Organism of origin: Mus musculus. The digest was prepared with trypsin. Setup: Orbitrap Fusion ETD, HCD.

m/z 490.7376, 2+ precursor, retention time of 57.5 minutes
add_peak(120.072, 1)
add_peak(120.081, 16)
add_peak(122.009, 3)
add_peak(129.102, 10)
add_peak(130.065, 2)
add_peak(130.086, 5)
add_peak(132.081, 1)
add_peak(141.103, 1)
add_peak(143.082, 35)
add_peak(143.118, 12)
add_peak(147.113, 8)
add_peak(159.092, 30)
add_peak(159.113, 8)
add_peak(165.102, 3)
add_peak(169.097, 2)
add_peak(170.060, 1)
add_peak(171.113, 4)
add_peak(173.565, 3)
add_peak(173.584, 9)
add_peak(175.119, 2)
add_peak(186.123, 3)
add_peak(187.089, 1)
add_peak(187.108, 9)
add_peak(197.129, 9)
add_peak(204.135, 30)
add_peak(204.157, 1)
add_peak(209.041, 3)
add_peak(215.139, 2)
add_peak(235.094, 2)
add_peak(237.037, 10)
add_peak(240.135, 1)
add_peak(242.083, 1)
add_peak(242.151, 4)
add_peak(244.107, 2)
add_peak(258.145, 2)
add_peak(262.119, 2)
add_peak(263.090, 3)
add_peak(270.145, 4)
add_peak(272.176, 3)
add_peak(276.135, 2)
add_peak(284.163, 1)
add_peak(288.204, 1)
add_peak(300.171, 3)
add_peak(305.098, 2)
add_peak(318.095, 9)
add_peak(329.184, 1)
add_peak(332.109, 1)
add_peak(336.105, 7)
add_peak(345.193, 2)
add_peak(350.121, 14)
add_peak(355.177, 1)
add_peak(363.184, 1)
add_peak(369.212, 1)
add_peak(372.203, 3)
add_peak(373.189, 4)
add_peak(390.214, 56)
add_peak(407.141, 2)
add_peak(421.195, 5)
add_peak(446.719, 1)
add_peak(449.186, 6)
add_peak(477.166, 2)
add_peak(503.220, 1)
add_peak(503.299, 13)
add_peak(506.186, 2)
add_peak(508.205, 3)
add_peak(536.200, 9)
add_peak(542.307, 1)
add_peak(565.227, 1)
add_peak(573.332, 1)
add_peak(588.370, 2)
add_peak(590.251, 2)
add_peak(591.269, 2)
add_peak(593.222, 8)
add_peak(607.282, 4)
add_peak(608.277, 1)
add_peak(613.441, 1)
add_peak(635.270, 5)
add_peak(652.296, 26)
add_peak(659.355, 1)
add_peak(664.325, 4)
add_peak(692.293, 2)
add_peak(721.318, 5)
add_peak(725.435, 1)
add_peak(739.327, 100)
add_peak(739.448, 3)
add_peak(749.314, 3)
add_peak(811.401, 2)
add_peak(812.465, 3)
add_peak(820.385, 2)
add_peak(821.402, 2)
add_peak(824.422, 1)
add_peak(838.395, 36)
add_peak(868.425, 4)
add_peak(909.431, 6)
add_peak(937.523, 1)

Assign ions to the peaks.
147.113 = y1 +K | 204.135 = y2 +G | 390.214 = y3 +W | 503.299 = y4 +L | 652.296 = y5 +C(+45.99) | 739.327 = y6 +S | 838.395 = y7 +V | 909.431 = y8 +A | 143.082 = b2 +AA | 242.151 = b3 +V | 329.184 = b4 +S | 591.269 = b6 +C(+45.99)L | 129.102 = y1-H2O | 130.086 = y1-NH3 | 186.123 = y2-H2O | 187.108 = y2-NH3 | 372.203 = y3-H2O | 373.189 = y3-NH3 | 635.270 = y5-NH3 | 721.318 = y6-H2O | 820.385 = y7-H2O | 143.118 = AV-CO internal | 171.113 = AV internal | 209.041 = SC(+45.99)-CO internal | 235.094 = C(+45.99)L-CO internal | 237.037 = SC(+45.99) internal | 240.135 = AVS-H2O internal | 244.107 = WG internal | 258.145 = AVS internal | 263.090 = C(+45.99)L internal | 272.176 = LW-CO internal | 300.171 = LW internal | 318.095 = VSC(+45.99)-H2O internal | 332.109 = SC(+45.99)L-H2O internal | 336.105 = VSC(+45.99) internal | 350.121 = SC(+45.99)L internal | 407.141 = AVSC(+45.99) internal | 449.186 = VSC(+45.99)L internal | 536.200 = SC(+45.99)LW internal | 159.092 = imm W

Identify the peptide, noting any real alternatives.
#1 AAVSC(+45.99)LWGK: almost certain